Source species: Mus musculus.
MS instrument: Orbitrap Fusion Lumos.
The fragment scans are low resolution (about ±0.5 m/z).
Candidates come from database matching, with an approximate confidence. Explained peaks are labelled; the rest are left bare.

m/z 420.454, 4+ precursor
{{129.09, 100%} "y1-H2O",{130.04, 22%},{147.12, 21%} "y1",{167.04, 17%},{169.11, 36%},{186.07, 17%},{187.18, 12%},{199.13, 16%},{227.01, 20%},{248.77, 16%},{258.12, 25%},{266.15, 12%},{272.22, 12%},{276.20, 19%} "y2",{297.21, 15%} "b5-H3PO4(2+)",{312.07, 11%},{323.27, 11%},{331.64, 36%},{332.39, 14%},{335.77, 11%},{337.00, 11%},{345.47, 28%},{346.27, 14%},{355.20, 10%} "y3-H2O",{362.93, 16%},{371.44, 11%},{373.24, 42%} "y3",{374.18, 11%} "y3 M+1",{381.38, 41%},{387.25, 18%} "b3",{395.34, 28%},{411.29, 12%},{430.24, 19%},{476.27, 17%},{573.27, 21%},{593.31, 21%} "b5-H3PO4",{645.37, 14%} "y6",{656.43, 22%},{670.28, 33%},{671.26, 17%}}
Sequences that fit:
- TERHS(+79.97)PVFSGKPEK (good, 90%)
- T(+79.97)ERHSPVFSGKPEK (speculative, 10%)
These differ only in where the modification sits.
Formula: C70H112N21O25P | Cleavages seen: 5 of 13 | Protein match: Ankyrin-2 (Ank2, Q8C8R3) | Organism: Mus musculus | Precursor neutral mass: 1677.787 Da | Residues whose order the peaks leave open: T1-R3, H4-F8, S9-K11